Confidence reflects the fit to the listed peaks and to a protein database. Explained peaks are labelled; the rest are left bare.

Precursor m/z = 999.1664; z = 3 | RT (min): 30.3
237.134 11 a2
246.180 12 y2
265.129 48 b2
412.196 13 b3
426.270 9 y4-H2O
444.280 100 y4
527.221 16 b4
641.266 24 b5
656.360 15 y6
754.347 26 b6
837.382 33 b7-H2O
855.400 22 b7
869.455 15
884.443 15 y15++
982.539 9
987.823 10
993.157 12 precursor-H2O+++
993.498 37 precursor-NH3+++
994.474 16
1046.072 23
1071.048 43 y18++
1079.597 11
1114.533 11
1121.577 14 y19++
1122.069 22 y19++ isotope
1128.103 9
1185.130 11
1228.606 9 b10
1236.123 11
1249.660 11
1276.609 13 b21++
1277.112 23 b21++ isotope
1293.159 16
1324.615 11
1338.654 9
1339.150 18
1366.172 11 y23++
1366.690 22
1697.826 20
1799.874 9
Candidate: [+27.9949]-VHFDNLTPLYPEERLNMELPDPTVK (confidence 40%)
Neutral mass: 2994.477 Da

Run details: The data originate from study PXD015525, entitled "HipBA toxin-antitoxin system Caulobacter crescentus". This sample is of Caulobacter vibrioides NA1000 origin. Experimental condition: strain: NA1000; material: cells; genotype: wild type; time: exponential phase; medium: PYE; extract: SCX fraction, IMAC phosphopeptide enrichment. Peptides were generated by digestion with trypsin. Acquisition details: instrument Q Exactive, fragmentation HCD.